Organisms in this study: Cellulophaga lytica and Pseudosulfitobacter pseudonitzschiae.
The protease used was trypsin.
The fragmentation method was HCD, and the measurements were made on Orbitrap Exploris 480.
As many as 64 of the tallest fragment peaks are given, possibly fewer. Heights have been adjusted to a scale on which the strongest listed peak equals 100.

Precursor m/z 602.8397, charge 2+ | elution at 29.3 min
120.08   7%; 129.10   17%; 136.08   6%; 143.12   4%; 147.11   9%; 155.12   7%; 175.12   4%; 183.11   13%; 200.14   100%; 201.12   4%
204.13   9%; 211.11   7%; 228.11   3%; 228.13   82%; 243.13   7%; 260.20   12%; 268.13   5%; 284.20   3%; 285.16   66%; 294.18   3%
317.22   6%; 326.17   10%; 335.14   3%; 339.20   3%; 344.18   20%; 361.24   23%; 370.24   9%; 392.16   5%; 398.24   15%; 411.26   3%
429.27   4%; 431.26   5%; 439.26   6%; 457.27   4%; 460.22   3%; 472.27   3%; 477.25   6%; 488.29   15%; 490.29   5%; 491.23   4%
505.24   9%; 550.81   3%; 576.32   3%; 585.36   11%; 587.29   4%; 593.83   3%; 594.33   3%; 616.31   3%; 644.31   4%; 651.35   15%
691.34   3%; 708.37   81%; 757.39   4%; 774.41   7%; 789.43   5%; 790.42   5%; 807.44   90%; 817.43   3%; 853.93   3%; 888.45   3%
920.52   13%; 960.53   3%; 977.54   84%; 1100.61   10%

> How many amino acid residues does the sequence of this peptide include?
A total of 12 residues.

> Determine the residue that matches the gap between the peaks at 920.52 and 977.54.
Spacing 57.02 -> glycine (G), residue mass 57.02.

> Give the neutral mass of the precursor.
(m/z − 1.00728) × 2 = 1203.665 Da.

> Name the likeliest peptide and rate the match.
NLGIVGYGNIGK (confidence 99%)

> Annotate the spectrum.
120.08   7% unknown; 129.10   17% y(1)-H2O; 136.08   6% Imm-Y; 143.12   4% unknown; 147.11   9% y(1); 155.12   7% unknown; 175.12   4% unknown; 183.11   13% unknown; 200.14   100% a(2); 201.12   4% unknown
204.13   9% y(2); 211.11   7% b(2)-NH3; 228.11   3% unknown; 228.13   82% b(2); 243.13   7% unknown; 260.20   12% unknown; 268.13   5% b(3)-NH3; 284.20   3% internal-LGI; 285.16   66% b(3); 294.18   3% unknown
317.22   6% y(3); 326.17   10% unknown; 335.14   3% internal-YGN; 339.20   3% unknown; 344.18   20% unknown; 361.24   23% unknown; 370.24   9% a(4); 392.16   5% internal-GYGN; 398.24   15% b(4); 411.26   3% unknown
429.27   4% unknown; 431.26   5% y(4); 439.26   6% unknown; 457.27   4% unknown; 460.22   3% unknown; 472.27   3% unknown; 477.25   6% unknown; 488.29   15% y(5); 490.29   5% unknown; 491.23   4% unknown
505.24   9% unknown; 550.81   3% unknown; 576.32   3% unknown; 585.36   11% unknown; 587.29   4% unknown; 593.83   3% precursor-H2O^2+; 594.33   3% precursor-NH3^2+; 616.31   3% unknown; 644.31   4% unknown; 651.35   15% y(6)
691.34   3% y(7)-NH3; 708.37   81% y(7); 757.39   4% b(8)-NH3; 774.41   7% b(8); 789.43   5% unknown; 790.42   5% y(8)-NH3; 807.44   90% y(8); 817.43   3% unknown; 853.93   3% unknown; 888.45   3% b(9)
920.52   13% y(9); 960.53   3% unknown; 977.54   84% y(10); 1100.61   10% unknown

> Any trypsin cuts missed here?
No missed sites.

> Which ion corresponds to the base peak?
The ion a(2) gives the peak at m/z 200.14; it corresponds to the first 2 residues (NL), charge 1+, minus CO.